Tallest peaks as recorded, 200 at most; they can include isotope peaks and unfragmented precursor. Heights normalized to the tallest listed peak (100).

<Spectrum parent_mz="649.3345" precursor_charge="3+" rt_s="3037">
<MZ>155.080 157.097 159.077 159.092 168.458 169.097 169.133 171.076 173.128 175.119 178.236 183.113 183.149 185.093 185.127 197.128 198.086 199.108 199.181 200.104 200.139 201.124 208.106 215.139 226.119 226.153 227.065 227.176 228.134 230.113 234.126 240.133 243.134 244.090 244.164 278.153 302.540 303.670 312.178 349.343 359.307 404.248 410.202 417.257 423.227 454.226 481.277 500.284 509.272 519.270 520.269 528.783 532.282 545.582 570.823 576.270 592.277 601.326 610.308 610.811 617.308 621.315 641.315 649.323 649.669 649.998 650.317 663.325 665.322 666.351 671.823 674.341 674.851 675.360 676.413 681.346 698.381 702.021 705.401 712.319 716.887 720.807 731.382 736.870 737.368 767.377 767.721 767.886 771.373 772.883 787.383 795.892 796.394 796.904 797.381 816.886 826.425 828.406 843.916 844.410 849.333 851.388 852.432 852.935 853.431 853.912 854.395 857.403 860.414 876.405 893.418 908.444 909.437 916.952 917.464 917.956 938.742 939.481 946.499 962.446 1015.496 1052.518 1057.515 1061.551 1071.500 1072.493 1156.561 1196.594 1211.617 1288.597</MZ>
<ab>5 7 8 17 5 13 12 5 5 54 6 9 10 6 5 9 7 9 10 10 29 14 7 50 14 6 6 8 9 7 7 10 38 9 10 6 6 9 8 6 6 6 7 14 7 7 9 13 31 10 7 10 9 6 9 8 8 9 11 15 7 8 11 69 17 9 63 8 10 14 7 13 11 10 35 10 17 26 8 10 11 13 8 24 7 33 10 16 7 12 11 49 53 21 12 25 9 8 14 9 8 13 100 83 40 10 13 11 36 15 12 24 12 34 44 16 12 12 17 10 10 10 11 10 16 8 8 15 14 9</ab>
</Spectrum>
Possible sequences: {"IELGWQYGPVRDDNKR": "99%"}
Mods: none | Monoisotopic mass: 1944.9806 Da | Share of listed intensity explained: 33% | Bonds covered: 10 of 15 | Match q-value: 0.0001 | Species: Mus musculus | Observed mass: 1944.982 Da | Residues whose order the peaks leave open: G8-D12, N14-K15
What each peak is: 175.119 y1, 417.257 y3, 532.282 y4, 528.783 y9++, 610.308 y10++, 674.341 y11++, 767.377 y12++, 795.892 y13++, 852.432 y14++, 916.952 y15++, 243.134 b2, 787.383 y13-NH3++, 843.916 y14-NH3++, 908.444 y15-NH3++, 215.139 a2, 159.092 imm W, 610.811 y10++ isotope, 796.394 y13++ isotope, 852.935 y14++ isotope, 853.431 y14++ 2nd isotope

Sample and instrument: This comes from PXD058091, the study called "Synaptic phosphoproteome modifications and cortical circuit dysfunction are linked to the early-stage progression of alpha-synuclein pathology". Species sampled: Mus musculus. The sample: strain: C57; material: sensorimotor cortex homogenate; treatment: alpha-synuclein preformed fibrils; time: 3 months post-injection; extract: phosphopeptide enrichment (PolyMAC). Digest: trypsin. The fragmentation method was HCD, and the measurements were made on Orbitrap Fusion Lumos.